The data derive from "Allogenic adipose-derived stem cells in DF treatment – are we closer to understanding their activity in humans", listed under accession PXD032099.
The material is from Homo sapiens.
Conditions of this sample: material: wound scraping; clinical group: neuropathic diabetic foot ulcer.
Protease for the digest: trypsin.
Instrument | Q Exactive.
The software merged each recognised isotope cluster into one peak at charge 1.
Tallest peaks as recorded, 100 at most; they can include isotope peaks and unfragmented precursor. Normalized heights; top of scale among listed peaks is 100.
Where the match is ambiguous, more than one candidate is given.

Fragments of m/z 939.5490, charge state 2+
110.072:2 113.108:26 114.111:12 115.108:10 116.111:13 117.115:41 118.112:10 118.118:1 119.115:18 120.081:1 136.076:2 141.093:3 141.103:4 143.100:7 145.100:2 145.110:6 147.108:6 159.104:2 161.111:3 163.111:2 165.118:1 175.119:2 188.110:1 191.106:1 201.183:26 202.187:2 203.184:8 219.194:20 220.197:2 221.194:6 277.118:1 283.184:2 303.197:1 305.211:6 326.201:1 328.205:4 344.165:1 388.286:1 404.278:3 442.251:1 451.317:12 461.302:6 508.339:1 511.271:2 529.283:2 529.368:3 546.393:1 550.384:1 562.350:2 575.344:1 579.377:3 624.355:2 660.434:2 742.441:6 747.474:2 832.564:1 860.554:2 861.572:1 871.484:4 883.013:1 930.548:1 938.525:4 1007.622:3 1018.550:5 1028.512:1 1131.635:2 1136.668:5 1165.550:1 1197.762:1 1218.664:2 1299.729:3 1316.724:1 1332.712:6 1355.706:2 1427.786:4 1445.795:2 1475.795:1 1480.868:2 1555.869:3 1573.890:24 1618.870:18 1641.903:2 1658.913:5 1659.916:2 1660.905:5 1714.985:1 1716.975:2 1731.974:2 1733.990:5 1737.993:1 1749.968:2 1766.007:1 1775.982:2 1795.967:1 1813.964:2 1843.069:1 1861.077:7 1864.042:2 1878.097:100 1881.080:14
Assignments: y1 = 451.317; y2 = 579.377; y3 = 742.441; y4 = 871.484; y5 = 1018.550; y6 = 1131.635; y7 = 1218.664; y8 = 1332.712; y9^2+ = 883.013; b2 = 546.393; b3 = 660.434; b4 = 747.474; b5 = 860.554; b6 = 1007.622; b7 = 1136.668; b8 = 1299.729; b9 = 1427.786; y2-NH3 = 562.350; b2-NH3 = 529.368; prec-H2O^2+ = 930.548; prec = 1878.097; imm Y = 136.076; whole tag = 305.211; reporter ion = 113.108; reporter ion = 114.111; reporter ion = 115.108; reporter ion = 116.111; reporter ion = 117.115; reporter ion = 118.112; reporter ion = 118.118; reporter ion = 119.115
Assignment: LK[iTRAQ8plex]NSLFEYQK[iTRAQ8plex], probability 99%
Modified residues: an iTRAQ 8-plex tag on K2 and an iTRAQ 8-plex tag on K10; Calculated mass: 1877.0872 Da; Mass error: -2.0 ppm; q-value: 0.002; Protein match: Fibrinogen alpha chain (FGA, P02671); Location: 88-97; Organism: Homo sapiens; Observed mass: 1877.083 Da